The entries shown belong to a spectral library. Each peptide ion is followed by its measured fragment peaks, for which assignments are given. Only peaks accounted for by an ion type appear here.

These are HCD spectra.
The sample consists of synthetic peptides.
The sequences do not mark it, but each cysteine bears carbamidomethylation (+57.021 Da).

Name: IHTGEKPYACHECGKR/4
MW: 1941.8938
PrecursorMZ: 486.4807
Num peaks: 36
102.0546 10 imm. E
110.0713 100 imm. H
131.0813 6 int. TG-CO
133.0428 11 imm. C(cam)
136.0752 10 imm. Y
159.0761 8 int. TG
175.1185 34 y1
223.1555 17 a2
233.1285 34 int. PY-CO
239.1134 23 int. HT
251.1502 64 b2
261.1230 21 int. PY
288.1187 7 int. TGE
316.1513 12 y5-H2O++
332.1619 11 int. PYA
352.2001 10 b3
360.2361 16 y3
393.6871 28 y6++
425.1788 15 int. HTGE
426.5239 25 y10+++
473.7033 19 y7++
509.2229 40 y8++
520.2660 48 y4
531.2473 7 y13+++
564.9241 12 y14+++
590.7516 56 y9++
629.2502 8 int. PYACH
630.7600 6 y10-NH3++
631.3047 7 y5-H2O
632.2861 7 y5-NH3
639.2794 80 y10++
649.3091 41 y5
703.3220 7 y11++
786.3665 40 y6
946.4034 23 y7
1017.4350 33 y8
Confidence: 0.99